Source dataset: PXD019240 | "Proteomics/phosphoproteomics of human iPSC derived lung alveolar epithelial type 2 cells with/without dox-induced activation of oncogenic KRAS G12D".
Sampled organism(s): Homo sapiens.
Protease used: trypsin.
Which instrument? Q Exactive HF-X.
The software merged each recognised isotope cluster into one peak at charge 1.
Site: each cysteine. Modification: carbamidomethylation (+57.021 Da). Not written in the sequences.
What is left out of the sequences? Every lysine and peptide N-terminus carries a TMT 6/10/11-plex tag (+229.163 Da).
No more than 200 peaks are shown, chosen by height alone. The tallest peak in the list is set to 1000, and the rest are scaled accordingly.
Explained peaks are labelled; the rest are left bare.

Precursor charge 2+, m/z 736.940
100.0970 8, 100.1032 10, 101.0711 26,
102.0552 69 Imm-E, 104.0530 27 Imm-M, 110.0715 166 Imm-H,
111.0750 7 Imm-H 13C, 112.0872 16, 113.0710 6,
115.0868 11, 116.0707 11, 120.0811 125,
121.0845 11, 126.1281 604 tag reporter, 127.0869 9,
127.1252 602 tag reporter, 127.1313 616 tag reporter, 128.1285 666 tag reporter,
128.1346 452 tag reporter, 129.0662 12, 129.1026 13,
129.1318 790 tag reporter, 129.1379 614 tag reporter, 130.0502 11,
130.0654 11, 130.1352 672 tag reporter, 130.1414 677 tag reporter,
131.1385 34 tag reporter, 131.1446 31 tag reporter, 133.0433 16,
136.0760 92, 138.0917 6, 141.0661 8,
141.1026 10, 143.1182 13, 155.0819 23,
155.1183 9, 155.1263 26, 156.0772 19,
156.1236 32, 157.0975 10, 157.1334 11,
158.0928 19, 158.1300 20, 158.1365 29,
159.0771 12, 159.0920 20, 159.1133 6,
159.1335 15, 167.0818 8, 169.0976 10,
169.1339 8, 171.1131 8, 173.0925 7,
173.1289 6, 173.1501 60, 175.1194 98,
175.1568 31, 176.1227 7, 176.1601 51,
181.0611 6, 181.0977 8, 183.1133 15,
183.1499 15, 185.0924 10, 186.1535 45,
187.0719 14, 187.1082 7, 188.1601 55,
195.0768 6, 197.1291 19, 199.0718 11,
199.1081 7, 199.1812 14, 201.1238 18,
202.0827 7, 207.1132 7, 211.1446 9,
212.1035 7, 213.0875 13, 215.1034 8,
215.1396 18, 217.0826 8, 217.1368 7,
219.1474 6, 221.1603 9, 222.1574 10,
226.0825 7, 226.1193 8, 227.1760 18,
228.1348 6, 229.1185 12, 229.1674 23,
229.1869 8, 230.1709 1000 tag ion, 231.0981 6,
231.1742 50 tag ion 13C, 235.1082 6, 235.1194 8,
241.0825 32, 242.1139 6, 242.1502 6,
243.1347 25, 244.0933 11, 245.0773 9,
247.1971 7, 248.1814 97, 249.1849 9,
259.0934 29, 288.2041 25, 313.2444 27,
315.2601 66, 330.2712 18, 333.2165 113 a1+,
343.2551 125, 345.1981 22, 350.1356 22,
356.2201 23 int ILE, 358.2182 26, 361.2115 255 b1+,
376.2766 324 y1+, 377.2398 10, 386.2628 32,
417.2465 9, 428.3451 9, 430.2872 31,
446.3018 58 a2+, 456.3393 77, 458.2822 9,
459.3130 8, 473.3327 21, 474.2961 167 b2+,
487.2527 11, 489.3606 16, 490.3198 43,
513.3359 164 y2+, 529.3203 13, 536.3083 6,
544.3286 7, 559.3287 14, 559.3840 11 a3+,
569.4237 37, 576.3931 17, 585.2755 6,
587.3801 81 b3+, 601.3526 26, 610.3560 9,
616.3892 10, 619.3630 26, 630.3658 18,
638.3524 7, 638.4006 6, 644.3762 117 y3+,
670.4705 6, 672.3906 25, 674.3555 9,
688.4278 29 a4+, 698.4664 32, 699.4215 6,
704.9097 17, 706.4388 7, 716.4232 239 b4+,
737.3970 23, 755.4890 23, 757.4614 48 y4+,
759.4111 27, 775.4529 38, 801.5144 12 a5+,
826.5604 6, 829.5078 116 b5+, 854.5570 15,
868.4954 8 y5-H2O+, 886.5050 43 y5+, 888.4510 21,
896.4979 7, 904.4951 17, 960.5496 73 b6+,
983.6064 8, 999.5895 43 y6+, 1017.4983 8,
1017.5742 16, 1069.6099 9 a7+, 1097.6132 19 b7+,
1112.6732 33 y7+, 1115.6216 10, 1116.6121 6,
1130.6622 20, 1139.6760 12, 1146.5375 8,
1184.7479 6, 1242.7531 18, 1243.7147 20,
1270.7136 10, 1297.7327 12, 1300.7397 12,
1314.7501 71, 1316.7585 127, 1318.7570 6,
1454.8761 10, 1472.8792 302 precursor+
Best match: MILEIMHK
How sure: confident
Mods: only the fixed ones
Formula: C61[13C]8H119N13[15N]2O15S2
Calculated mass: 1471.8661 Da
Matched intensity: 75%
Backbone bonds with an ion: 7 of 7
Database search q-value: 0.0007
Protein: Insulin-like growth factor 2 mRNA-binding protein 1 (IGF2BP1, Q9NZI8)
Protein positions: 259-266
Taxon: Homo sapiens
Order not shown by the fragments: none